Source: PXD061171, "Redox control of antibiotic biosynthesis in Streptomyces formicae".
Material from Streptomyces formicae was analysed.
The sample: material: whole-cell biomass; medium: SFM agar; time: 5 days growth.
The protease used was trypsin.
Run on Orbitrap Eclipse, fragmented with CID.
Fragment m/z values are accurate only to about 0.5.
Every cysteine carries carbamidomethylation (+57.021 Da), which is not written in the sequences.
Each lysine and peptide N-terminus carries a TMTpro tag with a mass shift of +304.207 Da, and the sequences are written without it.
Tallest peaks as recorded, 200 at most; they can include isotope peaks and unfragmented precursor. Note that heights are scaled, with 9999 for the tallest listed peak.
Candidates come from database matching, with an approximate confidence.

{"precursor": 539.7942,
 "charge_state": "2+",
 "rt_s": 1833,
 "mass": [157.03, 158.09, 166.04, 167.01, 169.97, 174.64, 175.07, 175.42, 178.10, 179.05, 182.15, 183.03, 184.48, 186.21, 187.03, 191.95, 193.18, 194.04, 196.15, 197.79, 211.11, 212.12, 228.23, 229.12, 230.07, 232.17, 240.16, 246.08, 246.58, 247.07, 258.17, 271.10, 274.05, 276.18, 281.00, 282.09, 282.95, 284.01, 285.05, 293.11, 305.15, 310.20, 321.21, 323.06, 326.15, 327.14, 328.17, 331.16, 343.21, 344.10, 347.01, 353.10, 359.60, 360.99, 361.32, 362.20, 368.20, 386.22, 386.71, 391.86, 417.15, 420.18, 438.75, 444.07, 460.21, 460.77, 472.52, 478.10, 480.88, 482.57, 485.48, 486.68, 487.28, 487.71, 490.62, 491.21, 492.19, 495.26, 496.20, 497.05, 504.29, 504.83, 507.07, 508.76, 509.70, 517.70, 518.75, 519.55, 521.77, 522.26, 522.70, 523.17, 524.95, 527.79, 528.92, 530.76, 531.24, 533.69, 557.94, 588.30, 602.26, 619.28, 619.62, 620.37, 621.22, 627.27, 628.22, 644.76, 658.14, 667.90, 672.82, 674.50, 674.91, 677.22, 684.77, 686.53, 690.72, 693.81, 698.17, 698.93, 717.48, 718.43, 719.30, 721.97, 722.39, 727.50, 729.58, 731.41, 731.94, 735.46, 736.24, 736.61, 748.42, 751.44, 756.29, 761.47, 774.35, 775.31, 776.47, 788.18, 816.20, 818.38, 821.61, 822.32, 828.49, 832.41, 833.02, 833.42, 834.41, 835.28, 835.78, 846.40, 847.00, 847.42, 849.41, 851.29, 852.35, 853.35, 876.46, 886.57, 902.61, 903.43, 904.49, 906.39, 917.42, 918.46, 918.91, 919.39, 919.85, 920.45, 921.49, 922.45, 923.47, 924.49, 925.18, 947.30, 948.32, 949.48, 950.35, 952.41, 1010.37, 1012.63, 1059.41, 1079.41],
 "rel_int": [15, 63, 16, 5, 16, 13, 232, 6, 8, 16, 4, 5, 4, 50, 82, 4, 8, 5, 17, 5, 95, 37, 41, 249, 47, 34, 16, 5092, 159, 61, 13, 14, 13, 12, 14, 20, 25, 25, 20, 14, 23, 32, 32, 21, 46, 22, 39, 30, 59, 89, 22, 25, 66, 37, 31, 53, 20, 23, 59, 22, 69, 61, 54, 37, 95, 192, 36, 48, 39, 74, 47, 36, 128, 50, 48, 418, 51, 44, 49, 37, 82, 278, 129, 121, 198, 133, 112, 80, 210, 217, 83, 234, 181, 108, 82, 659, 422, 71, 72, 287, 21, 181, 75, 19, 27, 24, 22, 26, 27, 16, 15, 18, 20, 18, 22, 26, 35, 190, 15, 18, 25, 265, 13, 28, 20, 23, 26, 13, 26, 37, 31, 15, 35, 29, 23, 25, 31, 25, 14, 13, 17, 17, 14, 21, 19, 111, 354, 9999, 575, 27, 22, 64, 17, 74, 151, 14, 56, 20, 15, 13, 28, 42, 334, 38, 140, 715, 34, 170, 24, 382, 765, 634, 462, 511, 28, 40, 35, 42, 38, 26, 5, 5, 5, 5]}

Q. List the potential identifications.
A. GEQVDAR [0.99]

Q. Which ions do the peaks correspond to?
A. y1 +R at 175.07, y2 +A at 246.08, y5 +QVD at 588.30, b2 +GE at 491.21, b4 +QV at 718.43, b5 +D at 833.42, b6 +A at 904.49, y2-NH3 at 229.12, p-H2O^2 at 530.76, b2 13C at 492.19, b4 13C at 719.30, b5 13C at 834.41

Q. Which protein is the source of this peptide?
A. non-specific serine/threonine protein kinase (KY5_4098c, A0A291QC80), residues 190 to 196; the same sequence is also encoded elsewhere (other genes: 1).